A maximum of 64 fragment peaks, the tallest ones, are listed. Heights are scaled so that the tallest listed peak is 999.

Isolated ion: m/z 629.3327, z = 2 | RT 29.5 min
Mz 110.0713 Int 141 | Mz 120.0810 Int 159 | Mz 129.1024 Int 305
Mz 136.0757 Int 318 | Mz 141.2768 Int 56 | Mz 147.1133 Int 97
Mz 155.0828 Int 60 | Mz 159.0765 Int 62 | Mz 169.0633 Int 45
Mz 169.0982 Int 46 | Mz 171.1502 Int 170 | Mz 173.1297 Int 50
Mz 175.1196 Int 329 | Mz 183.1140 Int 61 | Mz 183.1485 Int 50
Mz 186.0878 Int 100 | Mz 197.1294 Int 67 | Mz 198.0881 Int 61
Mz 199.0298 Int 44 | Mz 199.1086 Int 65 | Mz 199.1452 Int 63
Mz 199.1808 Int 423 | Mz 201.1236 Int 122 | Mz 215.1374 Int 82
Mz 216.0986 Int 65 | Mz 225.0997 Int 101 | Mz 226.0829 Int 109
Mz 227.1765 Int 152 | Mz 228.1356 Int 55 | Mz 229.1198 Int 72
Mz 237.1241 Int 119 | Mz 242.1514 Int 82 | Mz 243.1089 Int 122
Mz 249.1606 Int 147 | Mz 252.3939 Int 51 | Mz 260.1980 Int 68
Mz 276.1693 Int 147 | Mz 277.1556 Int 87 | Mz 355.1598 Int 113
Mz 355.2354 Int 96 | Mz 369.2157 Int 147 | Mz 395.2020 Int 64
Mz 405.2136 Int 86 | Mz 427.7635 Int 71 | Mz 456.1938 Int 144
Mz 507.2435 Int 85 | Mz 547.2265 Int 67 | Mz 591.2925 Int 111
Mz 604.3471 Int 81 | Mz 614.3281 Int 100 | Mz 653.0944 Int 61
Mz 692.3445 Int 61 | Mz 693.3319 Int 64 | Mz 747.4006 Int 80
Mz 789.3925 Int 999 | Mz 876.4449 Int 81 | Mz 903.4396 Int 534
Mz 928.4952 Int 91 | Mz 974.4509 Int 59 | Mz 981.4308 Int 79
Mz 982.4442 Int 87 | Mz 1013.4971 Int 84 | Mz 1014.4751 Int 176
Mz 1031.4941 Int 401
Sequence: LLQNPTWETR - 0.99
Mods: none; Chemical formula: C56H88N16O17; Theoretical neutral mass: 1256.6513 Da; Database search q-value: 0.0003
Fragment matches: 175.1196 is y1; 276.1693 is y2; 405.2136 is y3; 591.2925 is y4; 692.3445 is y5; 789.3925 is y6; 395.2020 is y6^2; 903.4396 is y7; 1031.4941 is y8; 227.1765 is b2; 355.2354 is b3; 1013.4971 is y8-H2O; 1014.4751 is y8-NH3; 507.2435 is y8-H2O^2; 199.1808 is a2; 199.1086 is int. PT; 242.1514 is int. LQ; 243.1089 is int. QN

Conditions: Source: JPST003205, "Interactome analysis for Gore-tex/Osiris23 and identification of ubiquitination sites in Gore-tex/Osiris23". Derived from Drosophila melanogaster. The sample: strain: Schneider 2 (S2) cells; material: cultured cells; medium: Sf-900II serum-free medium. The peptides result from digestion with trypsin.